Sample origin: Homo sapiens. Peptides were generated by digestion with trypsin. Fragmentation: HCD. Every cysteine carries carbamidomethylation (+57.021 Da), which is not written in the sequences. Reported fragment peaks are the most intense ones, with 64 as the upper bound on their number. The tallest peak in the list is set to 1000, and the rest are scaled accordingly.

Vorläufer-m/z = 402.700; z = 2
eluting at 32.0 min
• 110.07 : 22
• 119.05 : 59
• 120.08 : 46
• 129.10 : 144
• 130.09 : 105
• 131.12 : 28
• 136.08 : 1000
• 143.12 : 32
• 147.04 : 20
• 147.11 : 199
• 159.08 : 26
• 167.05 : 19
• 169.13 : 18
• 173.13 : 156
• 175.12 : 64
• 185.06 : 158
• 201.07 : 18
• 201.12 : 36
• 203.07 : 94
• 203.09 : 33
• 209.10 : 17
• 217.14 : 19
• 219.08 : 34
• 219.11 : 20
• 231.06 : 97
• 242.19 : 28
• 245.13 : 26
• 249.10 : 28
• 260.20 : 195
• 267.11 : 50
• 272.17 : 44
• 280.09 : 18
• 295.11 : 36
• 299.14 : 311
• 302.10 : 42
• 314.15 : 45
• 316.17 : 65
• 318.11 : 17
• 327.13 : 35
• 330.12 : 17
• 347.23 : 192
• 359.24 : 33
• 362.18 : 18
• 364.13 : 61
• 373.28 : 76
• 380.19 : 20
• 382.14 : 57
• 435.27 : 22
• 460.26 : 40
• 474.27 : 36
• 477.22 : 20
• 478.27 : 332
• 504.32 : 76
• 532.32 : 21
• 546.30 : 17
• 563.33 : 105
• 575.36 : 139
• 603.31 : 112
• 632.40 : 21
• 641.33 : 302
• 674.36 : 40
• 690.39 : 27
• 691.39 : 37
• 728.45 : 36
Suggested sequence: YYMSLK
Certainty: 90%
Other candidates: none
Monoisotopic mass: 803.3888 Da | Protein: AT-rich interactive domain-containing protein 4A (ARID4A, P29374) | Measured neutral mass: 803.385 Da
Peak assignments:
  136.08 Y immonium
  478.27 y4
  299.14 a2
  641.33 y5
  147.11 y1
  260.20 y2
  347.23 y3
  173.13 int(SL-CO)
  129.10 y1-H2O
  130.09 y1-NH3
  364.13 int(YMS-H2O)
  382.14 int(YMS)
  267.11 int(YM-CO)
  460.26 y4-H2O
  295.11 int(YM)
  201.12 int(SL)
  327.13 b2
  219.08 int(MS)
  242.19 y2-H2O
  201.07 int(MS-H2O)